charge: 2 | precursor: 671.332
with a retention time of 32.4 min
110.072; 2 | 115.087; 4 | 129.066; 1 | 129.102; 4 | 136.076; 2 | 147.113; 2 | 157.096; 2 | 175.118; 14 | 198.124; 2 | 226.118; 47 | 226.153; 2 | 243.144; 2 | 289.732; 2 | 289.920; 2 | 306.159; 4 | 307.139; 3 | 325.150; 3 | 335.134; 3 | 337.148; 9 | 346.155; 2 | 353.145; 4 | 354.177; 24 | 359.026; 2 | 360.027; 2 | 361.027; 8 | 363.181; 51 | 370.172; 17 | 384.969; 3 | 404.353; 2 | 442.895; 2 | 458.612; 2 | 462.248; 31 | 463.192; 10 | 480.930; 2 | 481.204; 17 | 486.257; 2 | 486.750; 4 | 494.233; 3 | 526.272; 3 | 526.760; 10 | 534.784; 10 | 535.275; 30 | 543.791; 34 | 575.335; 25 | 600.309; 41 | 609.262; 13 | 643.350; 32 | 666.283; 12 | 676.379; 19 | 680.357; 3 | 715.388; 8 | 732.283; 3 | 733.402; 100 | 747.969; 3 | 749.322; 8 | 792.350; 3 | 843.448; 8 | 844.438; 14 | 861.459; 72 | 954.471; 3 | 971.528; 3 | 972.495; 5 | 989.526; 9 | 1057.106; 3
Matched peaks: 129.102 [int VG-CO] | 157.096 [int VG] | 175.118 [y1] | 198.124 [int PQ-CO] | 226.118 [int PQ] | 306.159 [y2] | 325.150 [a4] | 335.134 [b4-H2O] | 346.155 [y3-NH3] | 353.145 [b4] | 354.177 [int PQQ] | 363.181 [y3] | 370.172 [int GSPQ] | 462.248 [y4] | 463.192 [b5-H2O] | 481.204 [b5] | 486.257 [y9-H2O²⁺] | 486.750 [y9-NH3²⁺] | 534.784 [y10-H2O²⁺] | 535.275 [y10-NH3²⁺] | 543.791 [y10²⁺] | 575.335 [y5] | 609.262 [b6] | 666.283 [b7] | 676.379 [y6] | 715.388 [y7-H2O] | 733.402 [y7] | 749.322 [b8-H2O] | 843.448 [y8-H2O] | 844.438 [y8-NH3] | 861.459 [y8] | 972.495 [y9-NH3] | 989.526 [y9]
Call: (pyro)-QGSPQQGTIVGMR (prob. 99%)
Mods: cyclisation to pyroglutamate on the N-terminus
Formula: C55H92N18O19S
Calculated monoisotopic mass: 1340.6507 Da
Bonds covered: 10 of 12
Species: Homo sapiens
Neutral mass: 1340.649 Da
Order not fixed by the main ion series: Q1-S3

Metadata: The origin of the sample is Homo sapiens. Ion dissociation was performed by HCD.